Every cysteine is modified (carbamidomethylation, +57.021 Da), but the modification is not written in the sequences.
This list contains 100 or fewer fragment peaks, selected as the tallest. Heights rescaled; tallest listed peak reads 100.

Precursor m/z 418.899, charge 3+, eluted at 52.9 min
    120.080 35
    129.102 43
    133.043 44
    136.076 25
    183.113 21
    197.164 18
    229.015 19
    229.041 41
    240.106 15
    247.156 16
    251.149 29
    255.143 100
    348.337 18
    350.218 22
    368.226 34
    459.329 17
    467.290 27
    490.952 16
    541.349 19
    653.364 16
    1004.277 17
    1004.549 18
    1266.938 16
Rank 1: KILSCGEVIHV
Match confidence: highly likely, 90%
Elemental formula: C55H95N15O16S; Calculated monoisotopic mass: 1253.6802 Da; Bond coverage: 4 of 10; Protein match: Inorganic pyrophosphatase 2, mitochondrial (PPA2, Q9H2U2); Position in protein: 176-186; Taxon: Homo sapiens; Neutral mass: 1253.675 Da
Assigned peaks: y2 (255.143); y3 (368.226); y4 (467.290); y6 (653.364); y3-H2O (350.218); Imm-C(cam) (133.043)

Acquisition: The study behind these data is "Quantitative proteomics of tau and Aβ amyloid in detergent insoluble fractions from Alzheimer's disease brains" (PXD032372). Biological source: Homo sapiens. Experimental condition: material: frontal cortex; clinical group: Alzheimer's disease. Protein cleavage by Lys-N. Mass spectrometer: Orbitrap Eclipse. Fragmentation method: HCD.